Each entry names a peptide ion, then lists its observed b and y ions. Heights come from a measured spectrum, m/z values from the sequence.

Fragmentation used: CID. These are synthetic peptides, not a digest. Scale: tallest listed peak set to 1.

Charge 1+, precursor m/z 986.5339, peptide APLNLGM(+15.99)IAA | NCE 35
396.22;0.053 "b4", 421.21;0.026 "y4", 478.23;0.039 "y5", 509.31;0.276 "b5",
566.33;0.079 "b6", 591.32;0.105 "y6", 705.36;0.145 "y7", 713.37;0.290 "b7",
818.44;0.079 "y8", 826.45;1.000 "b8", 897.49;0.869 "b9", 915.50;0.118 "y9"

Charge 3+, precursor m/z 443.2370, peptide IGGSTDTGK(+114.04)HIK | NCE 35
171.11;0.030 "b2", 399.24;0.110 "y6++", 507.27;0.020 "y8++", 531.24;0.020 "b6",
534.76;0.010 "b10++", 550.79;0.030 "y9++", 579.30;0.260 "y10++", 607.81;1.000 "y11++"

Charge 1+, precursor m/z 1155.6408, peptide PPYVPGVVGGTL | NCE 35
358.18;0.020 "b3", 446.26;0.020 "y5", 457.24;0.120 "b4", 554.30;0.010 "b5",
611.32;0.040 "b6", 699.40;1.000 "y8", 710.39;0.210 "b7", 798.47;0.120 "y9",
809.46;0.260 "b8", 866.48;0.060 "b9", 923.50;0.050 "b10", 961.54;0.030 "y10",
1024.55;0.140 "b11", 1058.59;0.060 "y11"

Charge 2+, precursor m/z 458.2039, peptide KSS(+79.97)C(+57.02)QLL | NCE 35
132.10;0.080 "y1", 216.13;0.130 "b2", 245.19;0.130 "y2", 336.11;0.030 "b5++",
373.24;0.010 "y3", 392.66;0.350 "b6++", 533.28;0.010 "y4", 543.16;0.010 "b4",
671.22;0.290 "b5", 784.31;1.000 "b6"

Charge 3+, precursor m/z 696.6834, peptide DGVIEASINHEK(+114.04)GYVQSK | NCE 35
272.12;0.290 "b3", 362.20;0.010 "y3", 385.21;0.090 "b4", 461.27;0.020 "y4",
462.25;0.020 "y7++", 514.25;0.060 "b5", 526.77;0.020 "y8++", 583.28;0.020 "b11++",
585.29;0.050 "b6", 595.30;0.100 "y9++", 624.34;0.030 "y5", 652.32;0.160 "y10++",
672.32;0.030 "b7", 681.36;0.080 "y6", 708.87;0.060 "y11++", 752.38;0.360 "y12++",
787.90;0.580 "y13++", 852.42;0.690 "y14++", 863.92;0.020 "b15++", 908.96;1.000 "y15++",
923.49;0.040 "y7", 927.95;0.020 "b16++", 958.50;0.030 "y16++", 971.47;0.010 "b17++",
1036.51;0.010 "b10", 1052.54;0.010 "y8"